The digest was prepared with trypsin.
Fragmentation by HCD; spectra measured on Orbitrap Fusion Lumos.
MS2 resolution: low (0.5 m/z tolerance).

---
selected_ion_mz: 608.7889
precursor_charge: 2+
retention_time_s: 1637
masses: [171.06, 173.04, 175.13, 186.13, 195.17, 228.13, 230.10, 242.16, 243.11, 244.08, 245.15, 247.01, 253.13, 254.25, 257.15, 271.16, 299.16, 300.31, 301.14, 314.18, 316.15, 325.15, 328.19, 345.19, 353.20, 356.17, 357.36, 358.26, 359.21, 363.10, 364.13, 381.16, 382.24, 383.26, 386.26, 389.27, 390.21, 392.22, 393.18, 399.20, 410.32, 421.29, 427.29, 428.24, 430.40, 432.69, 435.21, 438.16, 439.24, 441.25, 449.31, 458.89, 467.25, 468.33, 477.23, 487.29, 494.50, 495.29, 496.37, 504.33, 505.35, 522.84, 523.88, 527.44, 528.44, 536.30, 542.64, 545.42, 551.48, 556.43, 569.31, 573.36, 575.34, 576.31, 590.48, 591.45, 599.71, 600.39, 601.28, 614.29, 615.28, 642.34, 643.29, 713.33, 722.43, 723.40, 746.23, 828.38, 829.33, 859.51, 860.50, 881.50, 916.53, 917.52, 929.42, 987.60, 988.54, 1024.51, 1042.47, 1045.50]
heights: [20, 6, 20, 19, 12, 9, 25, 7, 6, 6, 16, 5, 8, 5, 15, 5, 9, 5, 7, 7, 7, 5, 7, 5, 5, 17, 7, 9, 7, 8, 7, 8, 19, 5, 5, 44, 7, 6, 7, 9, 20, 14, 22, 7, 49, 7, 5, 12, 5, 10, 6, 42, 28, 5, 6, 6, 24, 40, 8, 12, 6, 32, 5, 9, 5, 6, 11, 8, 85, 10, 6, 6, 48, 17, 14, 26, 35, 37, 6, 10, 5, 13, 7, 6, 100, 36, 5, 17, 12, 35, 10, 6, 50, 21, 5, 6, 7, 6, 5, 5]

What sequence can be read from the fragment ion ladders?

The precursor appears at m/z 608.7889 with charge 2+; its neutral mass is 1215.563 Da.

y series, read from the C-terminus, beginning at water plus a proton (19.018):
y1 175.13: +156.11 = R
y3 389.27: +214.14 = a gap that may be D + V, or L/I + T (this step gives no order)
y4 504.33: +115.06 = D
y5 575.34: +71.01 = A
y6 722.43: +147.09 = F
y7 859.51: +137.08 = H
y8 916.53: +57.02 = G
y9 987.60: +71.07 = A
Spacing between the final y ion and MH+: 228.97 = a gap that may be D + N, or K/Q + T (this step gives no order)

The b ladder begins at 1.007 (a proton) and is read from the N-terminus:
b2 173.04: +172.03 = a gap that may be A + T, or D + G (this step gives no order)
b3 230.10: +57.06 = G
b4 301.14: +71.04 = A
b5 358.26: +57.12 = G
b6 495.29: +137.03 = H
b7 642.34: +147.05 = F
b8 713.33: +70.99 = A
b9 828.38: +115.05 = D
b10 929.42: +101.04 = T
b11 1042.47: +113.05 = L/I
Mass difference, last b ion to MH+ minus H2O: 156.09 = R

These singly charged ions give only part of the sequence: {172.03}GAGHFADTLR. Read L as L or I.

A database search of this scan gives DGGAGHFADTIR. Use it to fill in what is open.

The gap of 172.03 is DG, calculated 172.048.
The peptide's calculated mass is 1215.563 Da.

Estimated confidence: 99%
Interpreted peaks: 173.04 b2; 175.13 y1; 230.10 b3; 301.14 b4; 358.26 b5; 389.27 y3; 390.21 y3 13C; 430.40 y7 2+; 458.89 y8 2+; 467.25 a6; 477.23 b6-H2O; 487.29 y4-NH3; 494.50 y9 2+; 495.29 b6; 496.37 b6 13C; 504.33 y4; 522.84 y10 2+; 551.48 y11 2+; 575.34 y5; 576.31 y5 13C; 599.71 parent-H2O 2+; 614.29 a7; 642.34 b7; 643.29 b7 13C; 713.33 b8; 722.43 y6; 723.40 y6 13C; 828.38 b9; 859.51 y7; 860.50 y7 13C; 916.53 y8; 917.52 y8 13C; 929.42 b10; 987.60 y9; 1024.51 b11-H2O; 1042.47 b11